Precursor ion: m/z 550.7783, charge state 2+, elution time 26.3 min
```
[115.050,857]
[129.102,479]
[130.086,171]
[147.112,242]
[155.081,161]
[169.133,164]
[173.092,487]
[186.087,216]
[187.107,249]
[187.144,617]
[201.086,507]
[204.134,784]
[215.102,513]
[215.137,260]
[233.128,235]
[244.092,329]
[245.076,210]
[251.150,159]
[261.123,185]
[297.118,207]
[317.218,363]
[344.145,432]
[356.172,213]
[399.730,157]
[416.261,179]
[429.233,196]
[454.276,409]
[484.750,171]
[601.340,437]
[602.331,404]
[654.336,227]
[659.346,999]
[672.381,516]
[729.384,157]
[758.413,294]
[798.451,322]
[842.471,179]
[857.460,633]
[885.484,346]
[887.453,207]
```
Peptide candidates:
#1 (carb)-AEGQAFHLGK, probability 99%
PTMs: carbamylation on the N-terminus | Calculated monoisotopic mass: 1099.5411 Da | Precursor error: +0.9 ppm | Intensity explained: 44% | From protein: Apolipoprotein D (APOD, P05090) | Position in protein: 18-27 | Protein's organism: Homo sapiens
Peak identities: b1 (115.050), y2 (204.134), y8 (857.460), y6 (672.381), y1-H2O (129.102), y5 (601.340), y4 (454.276), y3 (317.218), b2 (244.092), y2-NH3 (187.107), y1 (147.112), internal-AFH (356.172), y8++ (429.233), y1-NH3 (130.086), y9-H2O++ (484.750)

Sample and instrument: Sampled organism(s): Homo sapiens. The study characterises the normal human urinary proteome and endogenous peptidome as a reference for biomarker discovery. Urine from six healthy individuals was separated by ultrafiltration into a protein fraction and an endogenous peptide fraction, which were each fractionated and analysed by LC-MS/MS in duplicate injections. Experimental condition: material: urine; clinical group: healthy; extract: protein fraction (ultrafiltration retentate, digested); fraction: fraction 3-5; method: LC-MS/MS, Q Exactive. Fragmentation mode: HCD.